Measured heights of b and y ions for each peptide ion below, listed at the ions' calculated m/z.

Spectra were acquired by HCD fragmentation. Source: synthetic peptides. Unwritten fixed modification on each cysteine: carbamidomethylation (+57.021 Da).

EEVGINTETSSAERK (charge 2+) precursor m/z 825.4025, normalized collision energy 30
147.1128:80 (y1)
259.0925:430 (b2)
303.2139:120 (y2)
415.1823:260 (b4)
561.7729:120 (y10^2+)
590.3256:90 (y5)
646.8257:510 (y12^2+)
677.3577:120 (y6)
696.3599:530 (y13^2+)
760.8812:100 (y14^2+)
778.4053:240 (y7)
907.4479:280 (y8)
1008.4956:410 (y9)
1122.5386:1000 (y10)
1292.6440:470 (y12)

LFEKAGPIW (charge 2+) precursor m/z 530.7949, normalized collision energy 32
205.0972:940 (y1)
261.1598:330 (b2)
318.1812:90 (y2)
372.2080:100 (b7^2+)
390.2024:70 (b3)
415.2340:130 (y3)
472.2554:150 (y4)
474.2529:20 (y8^2+)
518.2973:40 (b4)
543.2925:90 (y5)
589.3344:130 (b5)
646.3559:250 (b6)
671.3875:260 (y6)
743.4086:280 (b7)
800.4301:1000 (y7)
856.4927:430 (b8)
947.4985:450 (y8)

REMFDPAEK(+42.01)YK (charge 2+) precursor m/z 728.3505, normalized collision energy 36
147.1128:130 (y1)
286.1510:20 (b2)
310.1761:180 (y2)
388.6734:20 (b6^2+)
417.1915:20 (b3)
480.2816:110 (y3)
564.2599:40 (b4)
609.3243:30 (y4)
679.2868:1000 (b5)
776.3396:10 (b6)
777.4141:160 (y6)
847.3767:90 (b7)
976.4193:270 (b8)
1146.5248:100 (b9)
1309.5881:20 (b10)

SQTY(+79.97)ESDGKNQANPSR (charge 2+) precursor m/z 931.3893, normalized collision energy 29
175.1190:100 (y1)
216.0979:250 (b2)
262.1510:40 (y2)
317.1456:110 (b3)
359.2037:1000 (y3)
473.2467:370 (y4)
486.2545:10 (y9^2+)
544.2838:270 (y5)
560.1752:140 (b4)
587.2840:20 (y11^2+)
651.8053:50 (y12^2+)
672.3423:200 (y6)
689.2178:220 (b5)
773.3201:260 (y13^2+)
776.2498:50 (b6)
786.3853:500 (y7)
823.8439:900 (y14^2+)
887.8732:40 (y15^2+)
891.2768:220 (b7)
914.4802:60 (y8)
948.2983:30 (b8)
971.5017:750 (y9)
1076.3932:80 (b9)
1086.5287:220 (y10)
1173.5607:430 (y11)
1190.4362:70 (b10)
1302.6033:250 (y12)
1318.4948:80 (b11)
1389.5319:110 (b12)
1503.5747:230 (b13)
1545.6329:80 (y13)
1646.6807:70 (y14)

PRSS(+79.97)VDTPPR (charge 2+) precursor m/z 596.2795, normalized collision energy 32
175.1190:80 (y1)
254.1611:110 (b2)
272.1717:30 (y2)
369.2245:310 (y3)
470.2722:1000 (y4)
508.1915:30 (b4)
585.2991:60 (y5)
684.3675:120 (y6)
722.2869:360 (b6)
823.3346:60 (b7)
938.3979:30 (y8)